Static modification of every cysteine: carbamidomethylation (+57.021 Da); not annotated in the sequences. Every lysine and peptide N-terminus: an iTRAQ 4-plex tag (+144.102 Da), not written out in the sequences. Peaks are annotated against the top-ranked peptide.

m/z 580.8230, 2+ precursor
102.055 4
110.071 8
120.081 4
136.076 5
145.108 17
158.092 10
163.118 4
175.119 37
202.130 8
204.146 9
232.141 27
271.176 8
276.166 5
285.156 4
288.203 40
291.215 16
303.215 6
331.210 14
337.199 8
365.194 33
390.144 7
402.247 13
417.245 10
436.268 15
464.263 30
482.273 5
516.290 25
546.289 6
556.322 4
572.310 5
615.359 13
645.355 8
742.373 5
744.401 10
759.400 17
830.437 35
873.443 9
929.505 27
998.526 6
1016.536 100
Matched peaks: y1 at 175.119, y2 at 288.203, y3 at 417.245, y4 at 546.289, y5 at 645.355, y6 at 759.400, y7 at 830.437, y8 at 929.505, b1 at 232.141, b2 at 331.210, b3 at 402.247, b4 at 516.290, b5 at 615.359, b6 at 744.401, b7 at 873.443, y1-17 at 158.092, y2-17 at 271.176, y6-17 at 742.373, a1 at 204.146, a2 at 303.215, precursor-17^2+ at 572.310, int VAN at 285.156, imm(E) at 102.055, cleaved tag at 145.108
Peptide: SVANVEELR
How sure: 0.99
Close rivals: none close
Mods: only the fixed ones | Molecular formula: C46[13C]3H85N14[15N]O17 | Theoretical neutral mass: 1159.6319 Da | Precursor mass error: -0.4 ppm | Bond coverage: 8 of 8 | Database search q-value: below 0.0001 | Protein: Cilia- and flagella-associated protein 58 (Cfap58, B2RW38) | Position in protein: 672-680 | Measured neutral mass: 1159.631 Da | Residues the ladder does not order: none

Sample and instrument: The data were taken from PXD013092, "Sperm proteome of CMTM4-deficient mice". The sample analysed here came from Mus musculus. Recorded for this sample: material: sperm; itraq mix: Cmtm4 knockout and wild type. The digestion used trypsin. Instrument: Q Exactive.